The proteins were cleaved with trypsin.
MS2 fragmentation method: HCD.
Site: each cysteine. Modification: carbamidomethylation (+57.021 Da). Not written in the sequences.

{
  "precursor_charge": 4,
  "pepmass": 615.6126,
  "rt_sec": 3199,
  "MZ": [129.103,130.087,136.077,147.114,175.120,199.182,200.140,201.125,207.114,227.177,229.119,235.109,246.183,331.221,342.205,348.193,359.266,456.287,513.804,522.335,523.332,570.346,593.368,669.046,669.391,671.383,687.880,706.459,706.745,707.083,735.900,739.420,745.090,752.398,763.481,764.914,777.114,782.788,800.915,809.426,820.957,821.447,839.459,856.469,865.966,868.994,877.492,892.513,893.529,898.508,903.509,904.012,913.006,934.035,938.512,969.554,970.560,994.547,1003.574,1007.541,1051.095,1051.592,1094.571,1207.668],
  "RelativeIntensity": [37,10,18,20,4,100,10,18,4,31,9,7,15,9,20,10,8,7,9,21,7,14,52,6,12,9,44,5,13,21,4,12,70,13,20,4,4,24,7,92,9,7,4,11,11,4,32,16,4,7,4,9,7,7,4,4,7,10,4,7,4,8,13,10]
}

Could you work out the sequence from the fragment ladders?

Neutral mass 2458.421 Da (precursor m/z 615.6126, 4+).

The y ladder begins at 19.018 (water plus a proton) and is read from the C-terminus:
y1 147.114: +128.096 = K
y2 246.183: +99.069 = V
y3 359.266: +113.083 = L/I
y4 522.335: +163.069 = Y
y5 593.368: +71.033 = A
y6 706.459: +113.091 = L/I
y7 763.481: +57.022 = G
y8 892.513: +129.032 = E
y9 1007.541: +115.028 = D
y10 1094.571: +87.030 = S
y11 1207.668: +113.097 = L/I
From the last y ion up to MH+: 1251.76 = residues left unassigned

b ladder, starting at 1.007 for a proton, read from the N-terminus:
b2 227.177: +226.170 = perhaps L/I + L/I
b3 342.205: +115.028 = D

b 342.205 plus y 1207.668 differs from the neutral mass plus two protons by 910.56 = residues left unassigned

Combined: [226.170]D[910.56]LSDEGLAYLVK. These steps give only the mass of each gap. Mass does not tell L from I, so L stands for either.

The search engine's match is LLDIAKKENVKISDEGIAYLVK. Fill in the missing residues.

- LL: calculated 226.168, observed 226.170
- IAKKENVK: calculated 910.560, observed 910.56
The whole peptide comes to 2458.405 Da, against 2458.421 measured.

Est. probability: 0.99
What each peak is:
129.10  y1-H2O
130.09  y1-NH3
136.08  immonium Y
147.11  y1
199.18  a2
200.14  int AK
201.13  int IS
207.11  int AY-CO
227.18  b2
229.12  int LD
235.11  int AY
246.18  y2
342.21  b3
348.19  int IAY
359.27  y3
456.29  b8^2
522.34  y4
593.37  y5
669.05  y18^3
706.46  y6
706.75  y19^3
707.08  y19^3+i
745.09  y20^3
763.48  y7
782.79  y21^3
839.46  y15^2
877.49  b16^2
892.51  y8
893.53  b8-H2O
903.51  y16^2
904.01  y16^2+i
934.04  b17^2
969.55  b18^2
994.55  y18-NH3^2
1007.54  y9
1051.10  b19^2
1051.59  b19^2+i
1094.57  y10
1207.67  y11